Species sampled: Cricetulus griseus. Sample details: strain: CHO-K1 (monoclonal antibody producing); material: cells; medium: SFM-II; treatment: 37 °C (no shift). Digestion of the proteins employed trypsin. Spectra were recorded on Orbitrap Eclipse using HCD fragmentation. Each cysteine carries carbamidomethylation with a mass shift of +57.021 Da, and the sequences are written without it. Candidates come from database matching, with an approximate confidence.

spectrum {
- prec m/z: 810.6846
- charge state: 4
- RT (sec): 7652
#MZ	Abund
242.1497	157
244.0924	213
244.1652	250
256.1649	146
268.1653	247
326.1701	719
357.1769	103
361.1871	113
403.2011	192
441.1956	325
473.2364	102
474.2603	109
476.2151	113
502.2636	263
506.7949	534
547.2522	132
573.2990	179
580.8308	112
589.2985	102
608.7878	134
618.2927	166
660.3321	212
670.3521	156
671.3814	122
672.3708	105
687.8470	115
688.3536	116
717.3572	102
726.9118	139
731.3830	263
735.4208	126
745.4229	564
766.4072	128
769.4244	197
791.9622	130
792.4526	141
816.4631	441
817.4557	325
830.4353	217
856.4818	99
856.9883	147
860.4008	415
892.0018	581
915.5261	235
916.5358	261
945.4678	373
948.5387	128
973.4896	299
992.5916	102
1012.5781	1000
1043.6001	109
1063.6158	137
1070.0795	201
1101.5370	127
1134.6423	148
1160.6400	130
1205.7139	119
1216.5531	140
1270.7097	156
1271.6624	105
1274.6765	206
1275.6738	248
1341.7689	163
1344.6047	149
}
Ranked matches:
  KLDGETTDLQDQIAELQAQVDELKVQLAK - fairly high
Formula: C139H235N37O51
Monoisotopic mass: 3238.6933 Da
Precursor error: +4.9 ppm
Backbone bonds with an ion: 11 of 28
Ions assigned:
357.1769 internal DLQ
608.7878 b11++
671.3814 y12++
726.9118 y13-NH3++
735.4208 y13++
791.9622 y14++
856.4818 y15++
856.9883 y15++ isotope
860.4008 b8
892.0018 y16++
948.5387 y17++
973.4896 b9
1012.5781 y18++
1043.6001 y9
1070.0795 y19++
1101.5370 b10
1216.5531 b11
1341.7689 y12
1344.6047 b12
Probable co-eluting peptide: IAAFADAAVDPIDFPVAPAYAVPK/3 at m/z 810.43, with y2 244.1652, b3 256.1649, b6 589.2985, b7 660.3321, y7 745.4229, y8 816.4631, b9 830.4353, y9 915.5261, b10 945.4678, y12 1274.6765